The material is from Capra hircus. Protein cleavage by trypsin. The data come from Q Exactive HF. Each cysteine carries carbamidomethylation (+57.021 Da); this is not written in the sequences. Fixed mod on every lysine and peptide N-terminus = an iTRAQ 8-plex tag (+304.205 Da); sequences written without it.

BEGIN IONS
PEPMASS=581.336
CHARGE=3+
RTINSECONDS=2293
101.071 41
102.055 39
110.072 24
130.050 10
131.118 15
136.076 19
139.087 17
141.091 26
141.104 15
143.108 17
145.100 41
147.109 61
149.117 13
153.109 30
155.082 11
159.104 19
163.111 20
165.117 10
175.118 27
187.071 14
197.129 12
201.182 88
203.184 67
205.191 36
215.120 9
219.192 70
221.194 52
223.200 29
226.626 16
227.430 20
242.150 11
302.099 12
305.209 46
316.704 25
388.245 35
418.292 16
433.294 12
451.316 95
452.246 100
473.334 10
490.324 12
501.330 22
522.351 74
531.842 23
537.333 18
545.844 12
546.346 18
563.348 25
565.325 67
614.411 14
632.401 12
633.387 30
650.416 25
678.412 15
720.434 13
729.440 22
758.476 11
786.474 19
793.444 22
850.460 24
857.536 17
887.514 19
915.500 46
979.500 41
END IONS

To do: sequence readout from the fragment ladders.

Given a precursor m/z of 581.336 and a charge of 3+, the neutral mass equals 1740.986 Da.

y ladder (C-terminus first), start = water + proton (19.018):
y1 451.316: +432.298 = K(+304.21)
y2 522.351: +71.035 = A
y3 650.416: +128.065 = Q
Last y ion to whole peptide (MH+): 1091.58 = unidentified residues

b ladder as read from the N-terminus, with a proton (1.007) as the base:
b1 452.246: +451.239 = M(+15.99) with the terminal +304.21
b2 565.325: +113.079 = L/I
b3 678.412: +113.087 = L/I
b4 793.444: +115.032 = D
b5 850.460: +57.016 = G
b6 979.500: +129.040 = E

Across the two ladders, b 979.500 to the complement of y 650.416: 113.08 = L/I

Calculated mass 1740.991 Da; matched peptide M(ox)LLDGEIQAK. Telling L from I takes more than these masses.

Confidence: almost certain, 99%
Annotation: 451.316: y1, 522.351: y2, 650.416: y3, 452.246: b1, 565.325: b2, 678.412: b3, 793.444: b4, 850.460: b5, 979.500: b6, 632.401: y3-H2O, 633.387: y3-NH3, 501.330: b2-CH4SO, 614.411: b3-CH4SO, 729.440: b4-CH4SO, 915.500: b6-CH4SO, 537.333: a2, 302.099: internal-DGE, 101.071: imm Q, 102.055: imm E, 305.209: whole tag